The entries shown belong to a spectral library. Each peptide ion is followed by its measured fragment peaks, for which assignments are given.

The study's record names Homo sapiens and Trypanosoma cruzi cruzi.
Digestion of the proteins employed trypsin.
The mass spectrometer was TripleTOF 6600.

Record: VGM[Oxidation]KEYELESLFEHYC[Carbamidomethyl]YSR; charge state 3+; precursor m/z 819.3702
110.071 153 immonium H
120.082 177 immonium F
129.102 208 a2
136.076 190 immonium Y
159.092 90
201.124 82 internal-SL
240.132 82
276.135 114 a3
304.139 118
333.158 81 internal-GM[Oxidation]K
368.231 98 b4-CH4SO
425.220 100 y3
432.227 148 b4
443.189 124 y6^2
561.273 165 b5
585.243 277 y4
644.379 73
671.309 82
718.336 106
724.336 81 b6
748.310 844 y5
757.458 114
767.356 106
786.354 82 b13^2
787.017 162
788.426 81
789.370 80
799.044 81
849.371 73
853.381 114 b7
854.415 81
864.400 98
885.366 794 y6
889.455 73
920.523 105
935.511 89
966.464 156 b8
996.453 66
1013.440 67
1014.405 999 y7
1070.542 74
1095.494 124 b9
1098.513 89
1161.469 763 y8
1162.487 68
1164.527 108 b10-H2O
1182.524 89 b10
1274.558 210
1274.564 85 y9
1295.618 81 b11
1343.635 86
1361.603 372 y10
1361.614 153
1442.675 69 b12
1455.663 65
1490.640 156 y11
1603.739 160 y12
1732.780 182 y13
1895.837 276 y14
2024.865 228 y15
2152.984 233 y16
2392.100 535
2438.140 77
2456.099 715 p
Assignment confidence: 0.99

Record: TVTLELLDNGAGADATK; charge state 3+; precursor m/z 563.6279
101.071 58
120.080 206
136.076 109
147.110 86 y1
159.099 63
173.128 999 a2
187.141 269
199.181 72
201.122 344 b2
215.139 280 internal-TL
221.132 125
227.147 60
229.121 78 internal-LD
230.076 63 internal-DN
243.133 151 internal-LE
248.164 87 y2
249.123 301
284.166 88
302.167 131 b3
313.108 63
319.200 120 y3
332.198 59
333.700 68
342.209 58
344.180 360 internal-TLE
348.192 312
415.262 58 b4
434.221 187 y4
439.257 58
457.268 174 internal-TLEL
470.267 97
505.260 160 y5
508.266 63
522.282 74
526.289 297 b5-H2O
540.297 68
544.299 259 b5
570.347 75
573.314 58
602.319 58
621.356 72
622.350 68
627.260 74
633.327 365 y7
639.372 387 b6-H2O
657.389 174 b6
662.338 63
666.387 793
685.368 63
690.337 553 y8
752.456 65 b7-H2O
779.476 198
787.361 118 y9-NH3
804.391 331 y9
856.440 128
878.553 180
901.403 92 y10-H2O
902.396 359 y10-NH3
919.414 660 y10
1015.479 102 y11-NH3
1032.494 263 y11
1056.573 63 b10
1126.529 73
1127.578 59 b11
Assignment confidence: 0.99